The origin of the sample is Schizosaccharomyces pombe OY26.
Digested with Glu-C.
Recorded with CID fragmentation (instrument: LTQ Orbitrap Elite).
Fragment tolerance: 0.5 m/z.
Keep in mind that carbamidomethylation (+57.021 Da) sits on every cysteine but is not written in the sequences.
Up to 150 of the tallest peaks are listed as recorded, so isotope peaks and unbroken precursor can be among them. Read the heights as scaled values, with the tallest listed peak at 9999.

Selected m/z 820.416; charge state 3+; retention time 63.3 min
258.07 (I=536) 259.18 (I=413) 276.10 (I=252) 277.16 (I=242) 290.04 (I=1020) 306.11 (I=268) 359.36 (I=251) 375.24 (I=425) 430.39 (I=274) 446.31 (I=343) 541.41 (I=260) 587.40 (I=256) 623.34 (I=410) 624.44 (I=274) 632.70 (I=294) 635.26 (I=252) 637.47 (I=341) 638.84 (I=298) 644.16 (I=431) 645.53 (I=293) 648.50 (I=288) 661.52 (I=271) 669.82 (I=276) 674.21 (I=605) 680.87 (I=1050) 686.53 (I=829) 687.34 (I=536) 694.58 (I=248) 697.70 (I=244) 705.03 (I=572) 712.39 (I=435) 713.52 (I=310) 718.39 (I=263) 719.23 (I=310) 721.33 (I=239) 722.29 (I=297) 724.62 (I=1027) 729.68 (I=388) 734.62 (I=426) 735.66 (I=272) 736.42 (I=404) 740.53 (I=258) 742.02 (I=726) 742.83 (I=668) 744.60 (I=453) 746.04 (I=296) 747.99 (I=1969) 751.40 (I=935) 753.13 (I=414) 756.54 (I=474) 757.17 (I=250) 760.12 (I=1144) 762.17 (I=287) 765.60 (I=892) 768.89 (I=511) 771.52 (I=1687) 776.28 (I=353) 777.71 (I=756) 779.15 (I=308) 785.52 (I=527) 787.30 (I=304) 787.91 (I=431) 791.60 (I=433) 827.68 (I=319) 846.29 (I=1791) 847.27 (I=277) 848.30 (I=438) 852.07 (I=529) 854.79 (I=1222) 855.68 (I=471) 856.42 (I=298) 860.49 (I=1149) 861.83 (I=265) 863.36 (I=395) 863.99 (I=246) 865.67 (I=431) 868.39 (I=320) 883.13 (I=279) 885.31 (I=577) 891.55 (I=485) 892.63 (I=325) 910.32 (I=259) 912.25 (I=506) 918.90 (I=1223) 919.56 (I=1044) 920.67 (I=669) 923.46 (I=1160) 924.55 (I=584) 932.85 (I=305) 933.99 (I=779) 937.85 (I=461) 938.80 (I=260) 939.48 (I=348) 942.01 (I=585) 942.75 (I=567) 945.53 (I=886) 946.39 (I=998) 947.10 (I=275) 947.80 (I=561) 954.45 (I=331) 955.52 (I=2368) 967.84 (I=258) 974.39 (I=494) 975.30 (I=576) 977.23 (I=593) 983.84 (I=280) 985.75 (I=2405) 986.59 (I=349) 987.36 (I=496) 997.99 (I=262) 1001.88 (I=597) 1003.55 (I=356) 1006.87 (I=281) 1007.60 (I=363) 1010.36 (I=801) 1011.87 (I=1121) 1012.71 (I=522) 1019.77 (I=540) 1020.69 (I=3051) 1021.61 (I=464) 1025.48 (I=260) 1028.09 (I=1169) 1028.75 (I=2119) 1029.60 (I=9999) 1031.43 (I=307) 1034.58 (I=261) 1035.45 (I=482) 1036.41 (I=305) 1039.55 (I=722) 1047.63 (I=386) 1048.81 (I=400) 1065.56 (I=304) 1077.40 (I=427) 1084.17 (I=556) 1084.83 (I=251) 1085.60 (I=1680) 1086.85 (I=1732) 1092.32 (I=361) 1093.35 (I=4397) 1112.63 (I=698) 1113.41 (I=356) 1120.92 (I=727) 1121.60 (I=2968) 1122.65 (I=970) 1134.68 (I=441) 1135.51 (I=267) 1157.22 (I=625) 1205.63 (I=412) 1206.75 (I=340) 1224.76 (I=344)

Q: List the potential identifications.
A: AFAISSYKRAQNAQATKAFEQE
How sure: 0.99
Other possibilities: nothing close

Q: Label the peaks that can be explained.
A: y17^2+ = 985.75, y20^3+ = 747.99, b21^3+ = 771.52, y19^2+ = 1085.60, b17^2+ = 918.90, b16^2+ = 854.79, b19^2+ = 1028.09, y8 = 923.46, y15^2+ = 860.49, b14-H2O^2+ = 760.12, b3 = 290.04, y6 = 751.40, b18-H2O^2+ = 945.53, y18^3+ = 686.53, y8 iso1 = 924.55, y5 = 623.34, b8 = 868.39, y2 = 276.10

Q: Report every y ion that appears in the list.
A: y2, y5, y6, y8, y15, y17, y18, y19 and y20.

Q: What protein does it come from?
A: Acetyl-CoA acetyltransferase (erg10, Q9UQW6), residues 179 to 200.

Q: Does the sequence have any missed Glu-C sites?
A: Missed cleavage count: 1; located after E20.